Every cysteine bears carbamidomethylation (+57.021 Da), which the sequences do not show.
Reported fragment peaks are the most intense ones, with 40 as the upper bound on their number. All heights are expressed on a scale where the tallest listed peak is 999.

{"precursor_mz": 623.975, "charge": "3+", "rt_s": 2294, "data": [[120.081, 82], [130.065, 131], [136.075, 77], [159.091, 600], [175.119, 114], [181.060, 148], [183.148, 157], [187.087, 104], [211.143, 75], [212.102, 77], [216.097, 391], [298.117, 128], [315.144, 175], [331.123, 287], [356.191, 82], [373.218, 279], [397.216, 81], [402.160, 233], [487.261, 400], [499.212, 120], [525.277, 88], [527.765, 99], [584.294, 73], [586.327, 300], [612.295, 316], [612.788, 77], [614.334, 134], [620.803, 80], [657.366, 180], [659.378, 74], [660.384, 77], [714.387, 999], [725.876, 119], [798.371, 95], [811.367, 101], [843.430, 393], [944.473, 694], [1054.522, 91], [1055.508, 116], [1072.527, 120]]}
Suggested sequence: SQDAPIWQTEGAVNPTR [99%]
PTMs: none; Matched intensity: 84%; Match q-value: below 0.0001; Organism: Caenorhabditis elegans; Residues the ladder does not order: S1-Q2, P15-T16
Annotated peaks: {"159.09": "imm. W", "175.12": "y1", "183.15": "PI-CO internal", "211.14": "PI internal", "212.10": "NP internal", "216.10": "b2", "315.14": "WQ internal", "331.12": "b3", "356.19": "y3-NH3", "373.22": "y3", "402.16": "b4", "487.26": "y4", "499.21": "b5", "525.28": "PIWQ internal", "527.77": "y10-H2O 2+", "586.33": "y5", "612.30": "b6", "620.80": "y11-H2O 2+", "657.37": "y6", "714.39": "y7", "725.88": "y13-H2O 2+", "798.37": "b7", "843.43": "y8", "944.47": "y9", "1054.52": "y10-H2O", "1055.51": "y10-NH3", "1072.53": "y10"}

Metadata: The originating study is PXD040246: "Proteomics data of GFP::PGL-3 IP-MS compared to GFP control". The sample comes from Caenorhabditis elegans. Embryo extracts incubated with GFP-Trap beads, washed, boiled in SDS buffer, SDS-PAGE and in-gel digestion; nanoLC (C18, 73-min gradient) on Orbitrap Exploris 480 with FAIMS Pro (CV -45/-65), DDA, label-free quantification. Conditions of this sample: material: embryos; treatment: heat stress (26 °C); extract: GFP-Trap immunoprecipitation. The protease used was trypsin. Instrument: Orbitrap Exploris 480, HCD.